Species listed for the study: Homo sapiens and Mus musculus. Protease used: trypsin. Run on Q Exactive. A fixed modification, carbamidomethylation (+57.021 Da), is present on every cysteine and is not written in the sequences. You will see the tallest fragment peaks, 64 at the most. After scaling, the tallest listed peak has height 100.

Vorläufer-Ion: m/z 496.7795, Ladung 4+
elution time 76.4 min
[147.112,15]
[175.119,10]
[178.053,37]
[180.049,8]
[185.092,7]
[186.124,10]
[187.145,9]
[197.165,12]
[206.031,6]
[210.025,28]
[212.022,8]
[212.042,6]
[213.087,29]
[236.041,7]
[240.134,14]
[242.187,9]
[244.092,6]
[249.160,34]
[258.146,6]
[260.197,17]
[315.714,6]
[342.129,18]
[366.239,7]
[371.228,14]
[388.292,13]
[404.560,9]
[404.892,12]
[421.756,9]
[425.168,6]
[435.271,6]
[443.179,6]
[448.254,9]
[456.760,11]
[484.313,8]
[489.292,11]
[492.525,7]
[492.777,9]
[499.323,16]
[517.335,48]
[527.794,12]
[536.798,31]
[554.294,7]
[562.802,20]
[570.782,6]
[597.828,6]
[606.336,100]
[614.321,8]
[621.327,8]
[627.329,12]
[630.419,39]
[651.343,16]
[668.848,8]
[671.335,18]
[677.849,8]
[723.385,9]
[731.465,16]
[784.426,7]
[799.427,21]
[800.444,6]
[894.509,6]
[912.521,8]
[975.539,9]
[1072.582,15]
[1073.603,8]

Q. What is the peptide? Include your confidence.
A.
* KIDQEGKIPDETLEKLK (near certain)

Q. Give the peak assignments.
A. 517.335 (y4), 630.419 (y5), 536.798 (y9 2+), 213.087 (int PD), 799.427 (b7), 562.802 (b10 2+), 342.129 (int PDE), 671.335 (b6), 260.197 (y2), 499.323 (y4-H2O), 731.465 (y6), 147.112 (y1), 1072.582 (y9), 240.134 (int EK-H2O), 371.228 (int LEK), 388.292 (y3), 627.329 (b11 2+), 527.794 (y9-H2O 2+), 456.760 (b8 2+), 186.124 (int GK), 421.756 (y7-H2O 2+), 242.187 (b2), 448.254 (b8-NH3 2+), 975.539 (y8), 492.777 (prec-NH3 4+ iso1), 668.848 (b12-H2O 2+), 912.521 (b8), 677.849 (b12 2+), 484.313 (int LEKL), 614.321 (b5), 492.525 (prec-NH3 4+), 185.092 (int PD-CO), 366.239 (y6 2+), 554.294 (b10-NH3 2+), 894.509 (b8-H2O), 258.146 (int EK), 244.092 (int DQ), 315.714 (y5 2+), 443.179 (int PDET)

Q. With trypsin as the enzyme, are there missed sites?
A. The chain stayed uncut after K1, K7 and K15, which makes 3.

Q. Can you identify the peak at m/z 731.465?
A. m/z 731.465 represents y6, namely the last 6 residues (TLEKLK), charge 1+.

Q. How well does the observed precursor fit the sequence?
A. Theoretical m/z = 496.7795, thus error = 0.0 ppm.